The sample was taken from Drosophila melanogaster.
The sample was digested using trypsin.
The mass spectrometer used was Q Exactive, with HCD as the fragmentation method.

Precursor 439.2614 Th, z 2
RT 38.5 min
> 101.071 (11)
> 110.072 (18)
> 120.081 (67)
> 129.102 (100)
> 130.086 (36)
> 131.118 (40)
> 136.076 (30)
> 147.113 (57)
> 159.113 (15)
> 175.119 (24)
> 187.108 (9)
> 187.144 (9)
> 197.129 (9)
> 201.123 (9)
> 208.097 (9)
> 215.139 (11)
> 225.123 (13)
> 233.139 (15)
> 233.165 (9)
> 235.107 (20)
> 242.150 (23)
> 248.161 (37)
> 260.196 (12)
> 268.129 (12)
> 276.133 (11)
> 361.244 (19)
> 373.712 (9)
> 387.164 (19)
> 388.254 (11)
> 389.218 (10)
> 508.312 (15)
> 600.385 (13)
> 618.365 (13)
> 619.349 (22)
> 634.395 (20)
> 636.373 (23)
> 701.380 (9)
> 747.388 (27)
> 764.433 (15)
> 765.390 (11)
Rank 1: LQQFLTK (99%)
Modifications: none
Chemical formula: C41H68N10O11
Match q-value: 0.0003
Neutral mass: 876.508 Da
Identified fragments:
immonium Q 101.071
immonium F 120.081
y1-H2O 129.102
y1-NH3 130.086
y1 147.113
int. LT-CO 187.144
int. LT-H2O 197.129
int. LT 215.139
b2-NH3 225.123
b2 242.150
y2 248.161
int. QF 276.133
y3 361.244
y6-H2O++ 373.712
int. QFL 389.218
y4 508.312
y5-H2O 618.365
y5-NH3 619.349
y5 636.373
y6 764.433